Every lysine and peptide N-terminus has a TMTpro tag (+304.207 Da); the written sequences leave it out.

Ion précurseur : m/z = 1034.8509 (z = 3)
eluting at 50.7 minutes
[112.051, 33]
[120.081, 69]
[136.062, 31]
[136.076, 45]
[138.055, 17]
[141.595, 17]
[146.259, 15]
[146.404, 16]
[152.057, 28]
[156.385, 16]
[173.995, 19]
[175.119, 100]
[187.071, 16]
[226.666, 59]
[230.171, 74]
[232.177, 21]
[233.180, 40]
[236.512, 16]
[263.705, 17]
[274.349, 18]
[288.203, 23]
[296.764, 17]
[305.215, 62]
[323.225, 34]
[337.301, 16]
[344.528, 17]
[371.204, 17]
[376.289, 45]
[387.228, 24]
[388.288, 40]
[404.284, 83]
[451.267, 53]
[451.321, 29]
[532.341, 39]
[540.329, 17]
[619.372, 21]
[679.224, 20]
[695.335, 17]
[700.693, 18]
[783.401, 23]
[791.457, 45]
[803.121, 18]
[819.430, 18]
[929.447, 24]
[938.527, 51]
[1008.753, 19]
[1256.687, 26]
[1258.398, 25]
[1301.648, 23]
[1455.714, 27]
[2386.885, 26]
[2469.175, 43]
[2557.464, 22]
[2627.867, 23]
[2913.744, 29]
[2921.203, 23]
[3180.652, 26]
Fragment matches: 175.119 y1 +R, 288.203 y2 +I, 451.267 y3 +Y, 695.335 y5 +ED, 1256.687 y7 +KE, 404.284 b1 +V, 532.341 b2 +Q, 619.372 b3 +S, 791.457 b5 +TA, 938.527 b6 +F, 1455.714 b11-NH3, 376.289 a1, 120.081 Imm-F, 136.076 Imm-Y, 305.215 whole tag
Potential peptides:
  VQSTAFFSGDQASTDKEEDYIR: 90%
Calculated mass: 3101.5439 Da
Error: -4.2 ppm
Intensity explained: 40%
Bond coverage: 10 of 21
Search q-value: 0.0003
Protein: Ribonuclease H2 subunit B (RNASEH2B, Q5TBB1)
Protein positions: 189-210
Organism: Homo sapiens

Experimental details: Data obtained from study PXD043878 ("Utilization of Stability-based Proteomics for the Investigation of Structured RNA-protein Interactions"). Sample origin: Homo sapiens. Experimental condition: strain: LNCaP; material: nuclear lysate. The digestion used trypsin. Instrument: Orbitrap Exploris 480; fragmentation: HCD.